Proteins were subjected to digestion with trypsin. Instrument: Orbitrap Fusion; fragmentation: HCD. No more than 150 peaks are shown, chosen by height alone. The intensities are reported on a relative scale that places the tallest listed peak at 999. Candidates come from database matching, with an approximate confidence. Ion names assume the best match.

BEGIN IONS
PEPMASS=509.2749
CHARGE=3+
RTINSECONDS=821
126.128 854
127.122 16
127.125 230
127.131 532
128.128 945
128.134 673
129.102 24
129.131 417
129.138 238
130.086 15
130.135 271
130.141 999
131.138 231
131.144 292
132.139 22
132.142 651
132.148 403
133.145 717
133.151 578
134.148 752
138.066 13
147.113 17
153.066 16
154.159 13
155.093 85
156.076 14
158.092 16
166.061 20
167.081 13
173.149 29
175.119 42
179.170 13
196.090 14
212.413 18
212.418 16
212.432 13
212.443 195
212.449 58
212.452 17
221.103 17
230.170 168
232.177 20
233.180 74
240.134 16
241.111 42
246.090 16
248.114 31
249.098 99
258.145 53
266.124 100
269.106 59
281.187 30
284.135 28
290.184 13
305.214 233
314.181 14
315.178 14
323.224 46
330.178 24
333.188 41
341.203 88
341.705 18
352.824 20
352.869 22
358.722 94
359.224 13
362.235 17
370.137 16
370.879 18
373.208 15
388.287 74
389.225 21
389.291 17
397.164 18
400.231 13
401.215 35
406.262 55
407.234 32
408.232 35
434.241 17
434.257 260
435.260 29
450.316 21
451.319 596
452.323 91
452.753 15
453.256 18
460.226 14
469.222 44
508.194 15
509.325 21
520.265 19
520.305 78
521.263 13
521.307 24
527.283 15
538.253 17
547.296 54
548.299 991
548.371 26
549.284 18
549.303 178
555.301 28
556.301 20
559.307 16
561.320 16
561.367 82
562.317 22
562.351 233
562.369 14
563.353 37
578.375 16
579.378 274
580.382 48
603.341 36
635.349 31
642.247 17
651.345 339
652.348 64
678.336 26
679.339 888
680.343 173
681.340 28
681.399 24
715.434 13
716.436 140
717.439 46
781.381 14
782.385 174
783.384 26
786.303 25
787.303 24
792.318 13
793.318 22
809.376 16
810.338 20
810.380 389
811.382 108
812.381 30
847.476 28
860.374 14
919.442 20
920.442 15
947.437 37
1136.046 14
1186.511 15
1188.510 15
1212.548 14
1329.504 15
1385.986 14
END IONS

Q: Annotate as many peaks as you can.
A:
y1	451.32
y2	579.38
y3	716.44
y3^2	358.72
y4	847.48
b1	434.26
b2	548.30
b3	679.34
b4	810.38
b5	947.44
b6^2	538.25
y2-H2O	561.37
y2-NH3	562.35
a1	406.26
a2	520.31
a3	651.35
a4	782.39
a5	919.44
internal MH-CO	241.11
internal NM	246.09
internal HQ	266.12
internal MH	269.11
internal MHQ	397.16
intact tag	305.21
reporter	126.13
reporter	127.12
reporter	127.13
reporter	127.13
reporter	128.13
reporter	128.13
reporter	129.13
reporter	129.14
reporter	130.14
reporter	130.14
reporter	131.14
reporter	131.14
reporter	132.14
reporter	132.14
reporter	132.15
reporter	133.15
reporter	133.15
reporter	134.15
y3^2 isotope	359.22
b1 isotope	435.26
y1 isotope	452.32
a2 isotope	521.31
b2 isotope	549.30
y2-H2O isotope	562.37
y2-NH3 isotope	563.35
y2 isotope	580.38
a3 isotope	652.35
b3 isotope	680.34
b3 2nd isotope	681.34
y3 isotope	717.44
a4 isotope	783.38
b4 isotope	811.38
b4 2nd isotope	812.38
a5 isotope	920.44

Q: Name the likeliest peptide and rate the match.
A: [TMTpro]-ENMMHQK[TMTpro]
Estimated confidence: 99%

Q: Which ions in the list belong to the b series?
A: b1, b2, b3, b4, b5 and b6.

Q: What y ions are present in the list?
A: y1, y2, y3 and y4.

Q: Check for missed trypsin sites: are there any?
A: Zero missed sites.